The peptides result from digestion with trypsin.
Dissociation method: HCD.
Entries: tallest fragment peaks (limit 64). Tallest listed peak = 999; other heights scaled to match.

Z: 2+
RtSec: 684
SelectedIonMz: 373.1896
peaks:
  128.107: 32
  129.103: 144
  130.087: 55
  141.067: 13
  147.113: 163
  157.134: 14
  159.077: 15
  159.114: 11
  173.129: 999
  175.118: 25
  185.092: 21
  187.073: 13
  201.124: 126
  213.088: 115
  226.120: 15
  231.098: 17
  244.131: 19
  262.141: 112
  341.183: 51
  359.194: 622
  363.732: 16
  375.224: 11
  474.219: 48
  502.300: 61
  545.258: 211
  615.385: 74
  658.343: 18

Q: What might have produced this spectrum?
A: SLADPDK (0.99)

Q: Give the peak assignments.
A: {"y1-18": 129.103, "y1-17": 130.087, "y1": 147.113, "int. AD-28": 159.077, "a2": 173.129, "int. DP-28": 185.092, "int. AD": 187.073, "b2": 201.124, "int. DP": 213.088, "y2-18": 244.131, "y2": 262.141, "y3-18": 341.183, "y3": 359.194, "y4": 474.219, "y5": 545.258, "y6": 658.343}

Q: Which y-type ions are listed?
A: y1, y2, y3, y4, y5 and y6.

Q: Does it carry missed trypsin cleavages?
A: Count: 0.

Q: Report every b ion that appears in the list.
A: b2.

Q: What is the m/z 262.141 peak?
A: That's y2 at m/z 262.141, in other words the last 2 residues (DK), charge 1+.